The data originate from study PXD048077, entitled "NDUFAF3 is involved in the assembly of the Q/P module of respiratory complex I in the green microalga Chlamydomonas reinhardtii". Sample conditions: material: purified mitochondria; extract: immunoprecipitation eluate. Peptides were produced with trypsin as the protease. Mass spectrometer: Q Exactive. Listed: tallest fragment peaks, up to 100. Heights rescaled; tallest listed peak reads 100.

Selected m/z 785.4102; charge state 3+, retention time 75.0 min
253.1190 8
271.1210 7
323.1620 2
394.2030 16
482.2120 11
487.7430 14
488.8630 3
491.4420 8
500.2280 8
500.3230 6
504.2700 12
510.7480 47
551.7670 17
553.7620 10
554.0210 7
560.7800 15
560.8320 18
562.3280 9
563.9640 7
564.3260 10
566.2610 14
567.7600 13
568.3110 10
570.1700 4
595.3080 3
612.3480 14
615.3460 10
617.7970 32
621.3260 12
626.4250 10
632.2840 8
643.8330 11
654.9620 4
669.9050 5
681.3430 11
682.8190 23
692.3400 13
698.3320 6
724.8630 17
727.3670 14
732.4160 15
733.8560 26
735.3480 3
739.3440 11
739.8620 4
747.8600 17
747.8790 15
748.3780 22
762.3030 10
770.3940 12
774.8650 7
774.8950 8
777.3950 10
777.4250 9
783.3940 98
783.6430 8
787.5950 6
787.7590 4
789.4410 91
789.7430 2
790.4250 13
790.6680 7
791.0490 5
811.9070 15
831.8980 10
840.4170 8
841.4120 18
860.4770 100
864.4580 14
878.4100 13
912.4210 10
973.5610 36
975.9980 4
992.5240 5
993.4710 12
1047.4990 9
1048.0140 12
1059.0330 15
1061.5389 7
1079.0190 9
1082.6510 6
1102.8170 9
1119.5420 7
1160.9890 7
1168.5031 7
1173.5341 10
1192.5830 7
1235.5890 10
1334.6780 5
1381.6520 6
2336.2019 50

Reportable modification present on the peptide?
Yes, as follows: acetylation on the N-terminus.

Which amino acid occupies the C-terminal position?
Lysine, symbol K.

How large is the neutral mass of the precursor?
2353.209 Da, found by subtracting 1.00728 from the m/z and multiplying the difference by 3.

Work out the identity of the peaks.
y(6): 562.3280
y(8): 732.4160
y(9): 789.4410
y(10): 860.4770
y(11): 973.5610
y(12)++: 560.8320
y(19)++: 992.5240
b(4): 500.2280
b(8)++: 510.7480
b(9): 1119.5420
b(10)++: 617.7970
b(11): 1381.6520
b(12)++: 747.8600
b(13)++: 783.3940
b(14)++: 811.9070
b(15)++: 840.4170
b(18)++: 975.9980
y(15)-NH3++: 724.8630
y(20)-H2O++: 1048.0140
b(9)-NH3++: 551.7670
b(11)-NH3++: 682.8190
b(12)-NH3++: 739.3440
b(13)-NH3++: 774.8650
b(15)-NH3++: 831.8980

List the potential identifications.
* [Acetyl]-AKEEKNFMVDFLAGGLSAAVSK 99%

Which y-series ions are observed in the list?
y6, y8, y9, y10, y11, y12 and y19.

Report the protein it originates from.
ADP,ATP carrier protein (ABT, P27080), residues 2 to 23.